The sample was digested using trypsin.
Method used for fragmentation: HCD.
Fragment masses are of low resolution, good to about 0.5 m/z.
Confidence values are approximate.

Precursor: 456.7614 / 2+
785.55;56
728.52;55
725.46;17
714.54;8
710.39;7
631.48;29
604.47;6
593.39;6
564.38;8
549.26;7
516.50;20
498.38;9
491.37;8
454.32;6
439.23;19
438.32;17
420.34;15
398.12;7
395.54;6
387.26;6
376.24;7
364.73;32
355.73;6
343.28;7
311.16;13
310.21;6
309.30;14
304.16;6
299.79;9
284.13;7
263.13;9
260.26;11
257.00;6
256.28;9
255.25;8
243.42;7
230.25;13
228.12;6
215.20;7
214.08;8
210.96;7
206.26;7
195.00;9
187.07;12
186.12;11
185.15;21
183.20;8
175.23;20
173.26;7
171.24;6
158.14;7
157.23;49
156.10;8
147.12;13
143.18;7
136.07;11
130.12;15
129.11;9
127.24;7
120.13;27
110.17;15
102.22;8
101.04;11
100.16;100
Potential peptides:
1. ALPDEVLR, confident, 98%
PTMs: none; Chemical formula: C40H69N11O13; Monoisotopic mass: 911.5076 Da; Mass error: +0.7 ppm; Share of listed intensity explained: 27%; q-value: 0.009; Protein match: Methionine--tRNA ligase (metG, Q9RUF3); Location: 410-417; Organism: Deinococcus radiodurans; Measured neutral mass: 911.508 Da; Residues whose order the peaks leave open: A1-L2, V6-L7
Explained peaks:
157.23  a2 or y1-H2O
175.23  y1
185.15  b2
364.73  y6++
387.26  y3
498.38  y4-H2O or a5
516.50  y4
631.48  y5
728.52  y6